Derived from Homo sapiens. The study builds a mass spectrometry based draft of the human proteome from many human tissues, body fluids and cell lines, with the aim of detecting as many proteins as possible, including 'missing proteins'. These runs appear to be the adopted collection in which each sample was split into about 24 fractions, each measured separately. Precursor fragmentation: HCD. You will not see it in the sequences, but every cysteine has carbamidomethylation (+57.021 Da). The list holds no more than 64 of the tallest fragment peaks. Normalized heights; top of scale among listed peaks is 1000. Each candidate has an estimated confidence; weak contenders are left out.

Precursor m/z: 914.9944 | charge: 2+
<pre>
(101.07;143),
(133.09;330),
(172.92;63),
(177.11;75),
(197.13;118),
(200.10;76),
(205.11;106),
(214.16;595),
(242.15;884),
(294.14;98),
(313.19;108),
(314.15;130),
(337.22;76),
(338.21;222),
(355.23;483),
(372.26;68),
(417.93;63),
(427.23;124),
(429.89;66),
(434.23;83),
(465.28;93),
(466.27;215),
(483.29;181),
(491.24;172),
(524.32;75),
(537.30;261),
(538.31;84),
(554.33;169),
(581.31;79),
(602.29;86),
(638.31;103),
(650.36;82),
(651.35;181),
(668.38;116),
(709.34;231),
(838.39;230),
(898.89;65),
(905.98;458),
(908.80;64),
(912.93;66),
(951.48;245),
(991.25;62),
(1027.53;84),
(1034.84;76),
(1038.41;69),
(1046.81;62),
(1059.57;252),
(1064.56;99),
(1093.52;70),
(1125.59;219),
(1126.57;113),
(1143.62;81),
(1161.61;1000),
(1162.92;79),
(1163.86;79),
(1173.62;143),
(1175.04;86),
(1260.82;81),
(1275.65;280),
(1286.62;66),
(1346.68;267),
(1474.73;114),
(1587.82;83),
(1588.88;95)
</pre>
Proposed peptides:
1) QLLQANPILEAFGN[Deamidated]AKT [weak, 50%]
2) QIIQANPLLEAFGN[Deamidated]AKT [weak, 50%]
Fragment matches, assuming the first: y4 (434.23), y5 (491.24), y6 (638.31), y7 (709.34), y8 (838.39), y9 (951.48), y10 (1064.56), y11 (1161.61), y11++ (581.31), y12 (1275.65), y13 (1346.68), y14 (1474.73), y15 (1587.82), b2 (242.15), b3 (355.23), b4 (483.29), b5 (554.33), b6 (668.38), y11-H2O (1143.62), b3-H2O (337.22), b3-NH3 (338.21), b4-H2O (465.28), b4-NH3 (466.27), b5-NH3 (537.30), b6-H2O (650.36), b6-NH3 (651.35), a1 (101.07), a2 (214.16), p-H2O++ (905.98), internal-QA (200.10), internal-QAN (314.15), internal-LQAN (427.23)